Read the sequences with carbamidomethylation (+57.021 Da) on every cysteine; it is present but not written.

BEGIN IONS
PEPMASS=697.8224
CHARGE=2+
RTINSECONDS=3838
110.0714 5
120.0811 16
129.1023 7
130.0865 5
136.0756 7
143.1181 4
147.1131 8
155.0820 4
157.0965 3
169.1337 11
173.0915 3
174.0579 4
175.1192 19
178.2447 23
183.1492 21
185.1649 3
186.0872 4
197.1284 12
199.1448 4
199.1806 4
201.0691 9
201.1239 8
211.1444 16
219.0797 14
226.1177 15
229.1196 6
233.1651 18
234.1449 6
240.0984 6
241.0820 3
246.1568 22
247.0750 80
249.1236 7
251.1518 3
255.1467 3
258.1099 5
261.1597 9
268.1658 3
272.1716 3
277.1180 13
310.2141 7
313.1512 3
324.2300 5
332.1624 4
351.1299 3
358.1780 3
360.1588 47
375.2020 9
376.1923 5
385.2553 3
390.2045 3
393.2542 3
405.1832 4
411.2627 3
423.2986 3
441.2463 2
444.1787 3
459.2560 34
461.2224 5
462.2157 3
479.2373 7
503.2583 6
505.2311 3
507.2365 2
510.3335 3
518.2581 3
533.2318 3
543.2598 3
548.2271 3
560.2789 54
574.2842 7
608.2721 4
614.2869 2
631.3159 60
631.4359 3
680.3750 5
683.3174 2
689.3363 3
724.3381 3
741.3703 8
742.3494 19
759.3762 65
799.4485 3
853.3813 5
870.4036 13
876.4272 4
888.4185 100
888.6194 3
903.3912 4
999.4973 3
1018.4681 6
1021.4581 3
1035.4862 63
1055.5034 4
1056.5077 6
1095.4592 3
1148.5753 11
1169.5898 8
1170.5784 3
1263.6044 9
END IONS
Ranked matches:
  MDLFEQAGQEAR, 0.99
Elemental formula: C58H91N17O21S; Mass error: +0.5 ppm; Backbone bonds with an ion: 11 of 11; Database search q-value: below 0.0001; Precursor neutral mass: 1393.630 Da
Annotation: 175.1192 y1; 246.1568 y2; 375.2020 y3; 503.2583 y4; 560.2789 y5; 631.3159 y6; 759.3762 y7; 888.4185 y8; 1035.4862 y9; 1148.5753 y10; 1263.6044 y11; 247.0750 b2; 360.1588 b3; 614.2869 y6-NH3; 741.3703 y7-H2O; 742.3494 y7-NH3; 870.4036 y8-H2O; 1018.4681 y9-NH3; 219.0797 a2; 332.1624 a3; 186.0872 internal-GQ; 201.1239 internal-DL-CO; 229.1196 internal-DL; 233.1651 internal-LF-CO; 240.0984 internal-EQ-H2O; 249.1236 internal-FE-CO; 258.1099 internal-EQ; 261.1597 internal-LF; 277.1180 internal-FE; 390.2045 internal-LFE; 505.2311 internal-DLFE; 518.2581 internal-LFEQ; 120.0811 immonium F

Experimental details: Organism: Moorella thermoacetica ATCC 39073. Conditions of this sample: strain: ATCC 39073. Protease: trypsin. Data were collected with HCD fragmentation on Orbitrap Fusion Lumos.